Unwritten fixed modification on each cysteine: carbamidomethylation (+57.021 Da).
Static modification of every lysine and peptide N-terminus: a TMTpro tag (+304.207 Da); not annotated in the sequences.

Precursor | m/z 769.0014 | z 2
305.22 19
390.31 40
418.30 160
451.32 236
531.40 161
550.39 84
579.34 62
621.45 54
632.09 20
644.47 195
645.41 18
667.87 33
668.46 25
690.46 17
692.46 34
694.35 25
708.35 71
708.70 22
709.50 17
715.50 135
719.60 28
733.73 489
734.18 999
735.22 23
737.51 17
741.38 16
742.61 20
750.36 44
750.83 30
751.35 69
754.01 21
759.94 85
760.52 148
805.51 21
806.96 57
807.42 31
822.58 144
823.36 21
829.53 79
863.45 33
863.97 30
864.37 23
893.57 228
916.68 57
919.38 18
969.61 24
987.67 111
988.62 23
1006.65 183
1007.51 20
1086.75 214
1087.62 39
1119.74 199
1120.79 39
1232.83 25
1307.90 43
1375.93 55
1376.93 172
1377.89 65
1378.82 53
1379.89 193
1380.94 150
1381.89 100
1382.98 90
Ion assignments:
451.32 → y1
550.39 → y2
621.45 → y3
708.35 → y4
822.58 → y5
893.57 → y6
1006.65 → y7
1119.74 → y8
418.30 → b1
531.40 → b2
644.47 → b3
715.50 → b4
829.53 → b5
916.68 → b6
987.67 → b7
1086.75 → b8
690.46 → y4-H2O
805.51 → y5-NH3
969.61 → b7-H2O
390.31 → a1
759.94 → parent-H2O^2
645.41 → b3 iso1
1007.51 → y7 iso1
1087.62 → b8 iso1
1120.79 → y8 iso1
ID: LLLANSAVK
ID confidence: 0.99
Other possibilities: none in contention
Modified residues: only the fixed ones
Monoisotopic mass: 1535.9896 Da
Error: -0.9 ppm
Share of listed intensity explained: 44%
Bond coverage: 8 of 8
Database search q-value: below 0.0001
Protein match: Secreted protein (KY5_0504c, A0A291Q1Q1)
Stretches of unproven order: none

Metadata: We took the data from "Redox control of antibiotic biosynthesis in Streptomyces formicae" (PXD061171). Biological source: Streptomyces formicae. The sample was digested using trypsin. Tandem mass spectra were obtained on Orbitrap Eclipse by means of CID fragmentation. MS2 resolution: low (0.5 m/z tolerance).